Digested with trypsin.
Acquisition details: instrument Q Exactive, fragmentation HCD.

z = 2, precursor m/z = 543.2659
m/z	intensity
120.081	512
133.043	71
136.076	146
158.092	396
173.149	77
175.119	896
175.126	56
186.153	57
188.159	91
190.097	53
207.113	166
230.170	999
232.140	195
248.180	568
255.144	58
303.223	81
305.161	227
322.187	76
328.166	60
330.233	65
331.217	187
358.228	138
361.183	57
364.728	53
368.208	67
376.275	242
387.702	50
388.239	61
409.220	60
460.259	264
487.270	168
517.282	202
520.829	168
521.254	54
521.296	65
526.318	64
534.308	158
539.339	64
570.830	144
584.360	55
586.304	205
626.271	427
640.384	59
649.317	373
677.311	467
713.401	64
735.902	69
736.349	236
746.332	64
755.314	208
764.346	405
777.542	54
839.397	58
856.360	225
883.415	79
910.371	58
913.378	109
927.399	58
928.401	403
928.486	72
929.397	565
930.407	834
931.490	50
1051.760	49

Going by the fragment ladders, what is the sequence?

Neutral precursor mass: 1084.517 Da, from m/z 543.2659 at charge 2+.

y-ion ladder, read starting at the C-terminus, from H2O plus a proton (19.018):
y1 175.119: +156.101 = R
y2 322.187: +147.068 = F
y3 409.220: +87.033 = S
y5 626.271: +217.051 = possibly C(+57.02) + G (order not shown)
y6 755.314: +129.043 = E
What is left from the last y ion to MH+: 330.21 = T with the terminal +229.16

b series, reading in from the N-terminus, initial value a proton (1.007):
b1 331.217: +330.210 = T with the terminal +229.16
b2 460.259: +129.042 = E
b3 517.282: +57.023 = G
b4 677.311: +160.029 = C(+57.02)
b5 764.346: +87.035 = S
Last b -> MH+ - H2O (whole peptide): 303.17 = possibly F + R (order not shown)

The peptide comes out as (+229.16)-TEGC(+57.02)SFR, calculated mass 1084.517 Da.

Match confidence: firm
Fragment annotation: 120.081 [immonium F], 133.043 [immonium C(cam)], 158.092 [y1-NH3], 175.119 [y1], 230.170 [tag ion], 303.223 [a1], 305.161 [y2-NH3], 322.187 [y2], 331.217 [b1], 409.220 [y3], 460.259 [b2], 517.282 [b3], 626.271 [y5], 649.317 [a4], 677.311 [b4], 736.349 [a5], 746.332 [b5-H2O], 755.314 [y6], 764.346 [b5]